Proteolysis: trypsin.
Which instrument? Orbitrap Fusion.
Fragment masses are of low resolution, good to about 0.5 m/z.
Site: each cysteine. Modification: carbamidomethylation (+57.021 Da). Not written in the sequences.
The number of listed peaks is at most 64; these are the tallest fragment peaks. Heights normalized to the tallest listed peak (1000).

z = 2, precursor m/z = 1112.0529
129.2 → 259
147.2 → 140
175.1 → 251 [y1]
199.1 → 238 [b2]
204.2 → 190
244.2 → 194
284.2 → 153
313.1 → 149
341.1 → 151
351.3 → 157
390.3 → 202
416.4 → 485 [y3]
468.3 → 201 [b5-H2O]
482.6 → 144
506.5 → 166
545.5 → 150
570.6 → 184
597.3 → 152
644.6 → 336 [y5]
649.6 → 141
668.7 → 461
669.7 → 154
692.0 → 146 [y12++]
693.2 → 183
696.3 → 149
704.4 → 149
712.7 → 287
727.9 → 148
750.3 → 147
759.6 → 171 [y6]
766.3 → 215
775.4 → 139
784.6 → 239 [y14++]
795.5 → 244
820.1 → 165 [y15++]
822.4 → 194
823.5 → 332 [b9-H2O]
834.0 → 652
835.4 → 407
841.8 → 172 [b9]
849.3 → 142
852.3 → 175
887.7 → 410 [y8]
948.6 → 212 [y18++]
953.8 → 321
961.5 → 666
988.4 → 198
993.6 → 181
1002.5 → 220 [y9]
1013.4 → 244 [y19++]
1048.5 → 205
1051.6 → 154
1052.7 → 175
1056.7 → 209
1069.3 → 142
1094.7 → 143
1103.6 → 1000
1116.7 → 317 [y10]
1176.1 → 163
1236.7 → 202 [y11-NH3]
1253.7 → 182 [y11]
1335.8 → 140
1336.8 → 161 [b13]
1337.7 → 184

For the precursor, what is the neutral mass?
2222.091 Da [(m/z − 1.00728) × 2].

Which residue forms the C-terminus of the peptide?
That is arginine (R).

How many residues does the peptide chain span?
Number of residues: 21.

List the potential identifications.
VVESAVANAEHNDGADIDKLR
Confidence: very high

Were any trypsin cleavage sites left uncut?
The chain stayed uncut after K19, which makes 1.